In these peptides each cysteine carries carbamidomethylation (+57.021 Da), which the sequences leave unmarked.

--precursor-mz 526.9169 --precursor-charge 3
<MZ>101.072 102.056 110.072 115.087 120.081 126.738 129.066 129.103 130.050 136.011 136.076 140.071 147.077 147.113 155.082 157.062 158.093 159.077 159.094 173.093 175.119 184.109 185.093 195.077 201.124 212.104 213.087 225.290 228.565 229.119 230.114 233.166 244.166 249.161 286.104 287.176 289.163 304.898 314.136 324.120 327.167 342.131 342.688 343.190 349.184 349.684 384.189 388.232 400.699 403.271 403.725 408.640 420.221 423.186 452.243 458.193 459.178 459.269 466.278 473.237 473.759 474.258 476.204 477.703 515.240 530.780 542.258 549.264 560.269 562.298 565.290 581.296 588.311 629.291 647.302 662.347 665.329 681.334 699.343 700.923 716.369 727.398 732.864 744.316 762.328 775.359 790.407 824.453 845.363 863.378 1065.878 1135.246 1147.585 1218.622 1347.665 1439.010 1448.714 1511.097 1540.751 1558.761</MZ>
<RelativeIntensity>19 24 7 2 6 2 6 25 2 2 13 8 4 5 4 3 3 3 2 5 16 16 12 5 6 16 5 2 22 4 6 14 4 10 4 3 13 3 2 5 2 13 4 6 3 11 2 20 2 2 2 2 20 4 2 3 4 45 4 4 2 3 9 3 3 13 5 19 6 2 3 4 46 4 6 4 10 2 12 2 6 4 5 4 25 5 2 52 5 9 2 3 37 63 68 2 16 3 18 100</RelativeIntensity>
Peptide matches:
1) KGTDASSDTQEAVNR, probability 99%
PTMs: none
Elemental formula: C61H103N21O28
Theoretical neutral mass: 1577.7281 Da
Precursor error: +0.5 ppm
Intensity explained: 28%
Cleavages seen: 10 of 14
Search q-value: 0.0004
Protein: DNA-directed RNA polymerase I subunit RPA34 (Polr1g, Q76KJ5)
Taxon: Mus musculus
Measured neutral mass: 1577.729 Da
Order not fixed by the main ion series: K1-A5
Matched peaks:
- 588.311: y(5)
- 459.269: y(4)
- 762.328: b(8)
- 102.056: immonium E
- 388.232: y(3)
- 101.072: immonium Q
- 175.119: y(1)
- 289.163: y(2)
- 699.343: y(6)-NH3
- 349.684: y(6)-H2O^2
- 863.378: b(9)
- 560.269: b(6)
- 716.369: y(6)
- 647.302: b(7)
- 845.363: b(9)-H2O
- 542.258: b(6)-H2O
- 473.237: b(5)
- 744.316: b(8)-H2O
- 629.291: b(7)-H2O
- 423.186: b(9)-H2O^2
- 158.093: y(1)-NH3
- 384.189: b(4)-H2O
- 400.699: y(7)-NH3^2

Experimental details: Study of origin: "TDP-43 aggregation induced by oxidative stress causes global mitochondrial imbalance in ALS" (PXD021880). The material is from Mus musculus. The peptides result from digestion with trypsin. Instrument of acquisition: Q Exactive HF. Charge deconvolution was applied to those fragments whose charge was readable.